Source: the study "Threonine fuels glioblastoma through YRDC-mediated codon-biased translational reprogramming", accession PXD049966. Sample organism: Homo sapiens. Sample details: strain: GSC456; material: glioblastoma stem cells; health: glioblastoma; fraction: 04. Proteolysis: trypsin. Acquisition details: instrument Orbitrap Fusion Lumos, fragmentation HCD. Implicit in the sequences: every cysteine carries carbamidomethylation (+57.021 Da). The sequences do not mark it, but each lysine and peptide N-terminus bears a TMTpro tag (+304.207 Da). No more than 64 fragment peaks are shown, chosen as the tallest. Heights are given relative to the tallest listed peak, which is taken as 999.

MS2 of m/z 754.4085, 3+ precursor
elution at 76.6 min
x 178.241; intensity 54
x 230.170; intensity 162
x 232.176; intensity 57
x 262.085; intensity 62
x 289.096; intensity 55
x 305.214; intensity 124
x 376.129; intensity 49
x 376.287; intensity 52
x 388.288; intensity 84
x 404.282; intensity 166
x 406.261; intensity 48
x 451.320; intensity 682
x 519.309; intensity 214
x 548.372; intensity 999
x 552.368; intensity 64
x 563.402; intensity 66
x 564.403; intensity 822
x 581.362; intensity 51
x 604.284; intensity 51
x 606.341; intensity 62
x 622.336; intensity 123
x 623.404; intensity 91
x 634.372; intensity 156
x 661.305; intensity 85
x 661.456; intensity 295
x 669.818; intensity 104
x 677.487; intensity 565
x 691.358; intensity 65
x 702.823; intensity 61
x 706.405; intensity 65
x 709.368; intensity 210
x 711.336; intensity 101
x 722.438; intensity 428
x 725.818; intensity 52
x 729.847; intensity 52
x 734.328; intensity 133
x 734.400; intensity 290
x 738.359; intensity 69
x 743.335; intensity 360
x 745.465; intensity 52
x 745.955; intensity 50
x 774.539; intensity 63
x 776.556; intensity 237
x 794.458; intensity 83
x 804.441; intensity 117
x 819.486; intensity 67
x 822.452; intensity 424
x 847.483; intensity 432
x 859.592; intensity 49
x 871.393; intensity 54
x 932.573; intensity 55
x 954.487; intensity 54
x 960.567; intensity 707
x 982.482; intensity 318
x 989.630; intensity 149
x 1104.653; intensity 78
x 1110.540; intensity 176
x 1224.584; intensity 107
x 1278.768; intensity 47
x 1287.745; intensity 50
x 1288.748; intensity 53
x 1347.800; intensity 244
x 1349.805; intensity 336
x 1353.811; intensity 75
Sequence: TSESLCQNNM(+15.99)VILK (99%)
Modified residues: oxidation on M10
Mass error: -0.7 ppm
Bonds covered: 11 of 13
Taxon: Homo sapiens
Measured neutral mass: 2260.204 Da
Peak labels: 451.320 [y1 +K], 564.403 [y2 +L], 677.487 [y3 +I], 776.556 [y4 +V], 406.261 [b1 +T], 622.336 [b3 +SE], 709.368 [b4 +S], 822.452 [b5 +L], 982.482 [b6 +C], 1110.540 [b7 +Q], 1224.584 [b8 +N], 859.592 [y5-CH4SO], 691.358 [b4-H2O], 804.441 [b5-H2O], 794.458 [a5], 954.487 [a6], 376.129 [NNM(+15.99) internal], 305.214 [tag ion]